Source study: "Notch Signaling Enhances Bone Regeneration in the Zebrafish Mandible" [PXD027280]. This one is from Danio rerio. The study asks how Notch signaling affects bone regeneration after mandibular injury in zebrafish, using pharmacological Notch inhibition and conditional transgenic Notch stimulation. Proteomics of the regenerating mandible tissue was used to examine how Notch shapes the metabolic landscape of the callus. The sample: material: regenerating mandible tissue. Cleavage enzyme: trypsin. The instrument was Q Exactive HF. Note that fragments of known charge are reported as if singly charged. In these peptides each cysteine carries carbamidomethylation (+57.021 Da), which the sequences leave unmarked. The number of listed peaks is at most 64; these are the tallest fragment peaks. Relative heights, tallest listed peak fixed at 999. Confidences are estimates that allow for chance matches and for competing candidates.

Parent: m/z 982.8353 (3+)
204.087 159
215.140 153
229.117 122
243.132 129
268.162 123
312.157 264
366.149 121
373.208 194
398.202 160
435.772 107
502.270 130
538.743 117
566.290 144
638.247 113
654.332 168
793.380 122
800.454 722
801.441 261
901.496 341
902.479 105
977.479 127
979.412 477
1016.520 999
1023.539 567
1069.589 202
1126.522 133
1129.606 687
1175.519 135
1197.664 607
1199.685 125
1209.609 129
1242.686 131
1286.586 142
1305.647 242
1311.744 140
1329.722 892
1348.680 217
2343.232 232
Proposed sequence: FMCAQLNNPVLESISIIDTPGILSGEK (confidence 0.90)
PTMs: only the fixed ones; Theoretical neutral mass: 2945.4878 Da; Error: -1.3 ppm; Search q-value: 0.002; Protein's organism: Danio rerio; Neutral mass: 2945.484 Da; Order taken from the database: F1-Q5, L6-N8, P9-V10, L11-I14, P20-K27
Peak labels:
204.087 159 ?
215.140 153 int(LE-28)
229.117 122 int(ID)
243.132 129 int(LE)
268.162 123 ?
312.157 264 ?
366.149 121 ?
373.208 194 ?
398.202 160 ?
435.772 107 ?
502.270 130 ?
538.743 117 ?
566.290 144 ?
638.247 113 b5
654.332 168 ?
793.380 122 ?
800.454 722 y8
801.441 261 ?
901.496 341 y9
902.479 105 ?
977.479 127 ?
979.412 477 b8
1016.520 999 y10
1023.539 567 ?
1069.589 202 ?
1126.522 133 ?
1129.606 687 y11
1175.519 135 b10
1197.664 607 ?
1199.685 125 ?
1209.609 129 ?
1242.686 131 y12
1286.586 142 ?
1305.647 242 ?
1311.744 140 ?
1329.722 892 y13
1348.680 217 ?
2343.232 232 ?